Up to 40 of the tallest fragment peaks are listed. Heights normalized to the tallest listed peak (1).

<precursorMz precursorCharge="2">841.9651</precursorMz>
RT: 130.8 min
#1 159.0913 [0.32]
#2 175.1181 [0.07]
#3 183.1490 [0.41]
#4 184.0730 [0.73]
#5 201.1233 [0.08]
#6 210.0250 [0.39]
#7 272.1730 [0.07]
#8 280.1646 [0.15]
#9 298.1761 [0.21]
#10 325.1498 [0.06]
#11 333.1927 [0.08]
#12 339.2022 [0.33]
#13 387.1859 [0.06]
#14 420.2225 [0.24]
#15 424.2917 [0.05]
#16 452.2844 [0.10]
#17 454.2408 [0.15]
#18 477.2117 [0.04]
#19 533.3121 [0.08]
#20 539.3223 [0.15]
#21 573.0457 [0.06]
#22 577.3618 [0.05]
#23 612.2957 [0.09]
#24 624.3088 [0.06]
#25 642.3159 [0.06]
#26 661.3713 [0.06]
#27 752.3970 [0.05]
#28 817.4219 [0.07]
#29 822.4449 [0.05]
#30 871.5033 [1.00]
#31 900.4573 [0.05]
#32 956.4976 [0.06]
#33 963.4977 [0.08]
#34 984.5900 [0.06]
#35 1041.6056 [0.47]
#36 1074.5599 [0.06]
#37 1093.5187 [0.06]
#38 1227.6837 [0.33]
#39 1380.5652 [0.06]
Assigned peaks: 159.09 -> immonium W, 201.12 -> int(LS), 280.16 -> int(SPL-H2O), 298.18 -> int(SPL), 325.15 -> b(4)-H2O, 333.19 -> y(2), 339.20 -> int(PLQ), 420.22 -> y(3), 452.28 -> int(LPLQ), 533.31 -> y(4), 539.32 -> int(PLQLS), 624.31 -> b(6)-H2O, 642.32 -> b(6), 661.37 -> y(5), 871.50 -> y(7), 984.59 -> y(8), 1041.61 -> y(9), 1227.68 -> y(10)
Suggested sequence: SASPLWGLPLQLSWK, very strong
Modified residues: none
Monoisotopic mass: 1681.9192 Da
Mass error: -2.1 ppm
Explained intensity: 58%
Taxon: Salmo salar
Peptide ends: one end was not made by the enzyme
Residues whose order the peaks leave open: S1-L5, P9-L10, W14-K15

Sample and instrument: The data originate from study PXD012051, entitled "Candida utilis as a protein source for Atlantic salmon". Material from Salmo salar was analysed. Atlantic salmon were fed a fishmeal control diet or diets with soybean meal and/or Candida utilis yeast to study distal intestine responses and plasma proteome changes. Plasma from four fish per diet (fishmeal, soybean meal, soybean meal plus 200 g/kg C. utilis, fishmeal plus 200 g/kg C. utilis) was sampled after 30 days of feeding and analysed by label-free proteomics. Protein digestion was performed with trypsin. These spectra were measured on Q Exactive.